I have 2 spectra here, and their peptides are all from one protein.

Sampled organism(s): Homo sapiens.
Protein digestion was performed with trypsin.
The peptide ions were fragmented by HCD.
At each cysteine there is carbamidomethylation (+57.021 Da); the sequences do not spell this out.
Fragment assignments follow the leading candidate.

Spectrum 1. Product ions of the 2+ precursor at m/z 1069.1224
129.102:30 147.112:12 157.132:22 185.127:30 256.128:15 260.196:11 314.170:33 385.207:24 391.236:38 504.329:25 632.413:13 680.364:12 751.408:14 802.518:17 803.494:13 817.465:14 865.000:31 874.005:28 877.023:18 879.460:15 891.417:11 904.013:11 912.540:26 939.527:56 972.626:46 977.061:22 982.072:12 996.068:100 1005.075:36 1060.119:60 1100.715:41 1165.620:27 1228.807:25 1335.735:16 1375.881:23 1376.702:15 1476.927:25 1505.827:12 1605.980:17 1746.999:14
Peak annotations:
- 996.068: b18++
- 1060.119: parent-H2O++
- 939.527: b17++
- 972.626: y9+
- 1100.715: y10+
- 391.236: y3+
- 314.170: b3+
- 865.000: b16-H2O++
- 185.127: b2+
- 129.102: y1-H2O+
- 874.005: b16++
- 1165.620: b10+
- 912.540: y16++
- 1476.927: y13+
- 1228.807: y11+
- 385.207: b4+
- 1375.881: y12+
- 157.132: a2+
- 977.061: y17++
- 877.023: y15++
- 1605.980: y14+
- 802.518: y7+
- 1335.735: b12+
- 817.465: b15++
- 1746.999: b16+
- 632.413: y5+
- 803.494: y14++
- 147.112: y1+
- 1505.827: b14+
- 891.417: b8-H2O+
- 260.196: y2+
ID: ALEAFETFKKGLGLKIMLK (confident, 99%)

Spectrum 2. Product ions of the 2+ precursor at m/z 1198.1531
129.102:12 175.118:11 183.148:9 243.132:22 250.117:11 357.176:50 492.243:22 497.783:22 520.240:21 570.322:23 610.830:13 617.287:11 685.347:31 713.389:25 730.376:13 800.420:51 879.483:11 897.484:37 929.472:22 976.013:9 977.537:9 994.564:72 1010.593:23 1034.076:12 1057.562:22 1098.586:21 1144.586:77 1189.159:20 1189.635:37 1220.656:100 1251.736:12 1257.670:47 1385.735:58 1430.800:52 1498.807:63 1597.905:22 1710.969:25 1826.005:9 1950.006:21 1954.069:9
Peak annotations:
- 1144.586: y10+
- 1498.807: y13+
- 1385.735: y12+
- 800.420: y7+
- 357.176: int(IGAD)
- 1257.670: y11+
- 1189.635: parent-NH3++
- 685.347: b7+
- 1710.969: y15+
- 713.389: y6+
- 1010.593: b10+
- 570.322: b6+
- 1597.905: y14+
- 243.132: int(EI)
- 929.472: y8+
- 1057.562: y9+
- 1098.586: y20++
- 1189.159: parent-H2O++
- 1034.076: y19++
- 1251.736: b12+
- 879.483: b9-H2O+
- 175.118: y1+
- 1954.069: y18+
- 977.537: y18++
- 1826.005: y16+
ID: AKEIGADLVLQISKESPQEIAR (confident, 98%)

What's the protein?
Sorbitol dehydrogenase (SORD, Q00796).

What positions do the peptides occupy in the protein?
AKEIGADLVLQISKESPQEIAR (213-234), ALEAFETFKKGLGLKIMLK (331-349).

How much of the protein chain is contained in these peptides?
41 of 357 amino acid residues (11%).